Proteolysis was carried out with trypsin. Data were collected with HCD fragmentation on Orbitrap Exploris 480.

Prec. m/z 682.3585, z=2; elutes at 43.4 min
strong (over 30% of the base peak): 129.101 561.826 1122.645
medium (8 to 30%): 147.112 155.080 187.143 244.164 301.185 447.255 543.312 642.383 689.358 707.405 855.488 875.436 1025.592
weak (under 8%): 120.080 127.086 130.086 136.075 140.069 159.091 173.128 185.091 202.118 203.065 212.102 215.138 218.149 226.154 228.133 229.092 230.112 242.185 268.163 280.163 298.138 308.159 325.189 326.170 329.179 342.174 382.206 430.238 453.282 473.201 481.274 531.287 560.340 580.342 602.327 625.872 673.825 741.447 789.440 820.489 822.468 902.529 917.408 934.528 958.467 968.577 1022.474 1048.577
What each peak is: 147.112 y(1) +K, 218.149 y(2) +A, 447.255 y(4) +TQ, 560.340 y(5) +L, 707.405 y(6) +F, 820.489 y(7) +I, 934.528 y(8) +N, 1048.577 y(9) +N, 203.065 b(2) +DS, 129.101 y(1)-H2O, 130.086 y(1)-NH3, 329.179 y(3)-NH3, 543.312 y(5)-NH3, 298.138 b(3)-H2O, 120.080 immonium F
ID: DSINNIFLTQAK
Est. probability: 90%
Chemical formula: C60H98N16O20
Calculated mass: 1362.7143 Da
Mass error: -8.7 ppm
Matched intensity: 32%
Bonds covered: 9 of 11
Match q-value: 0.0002
Measured neutral mass: 1362.702 Da
Residues the ladder does not order: D1-S2, T9-Q10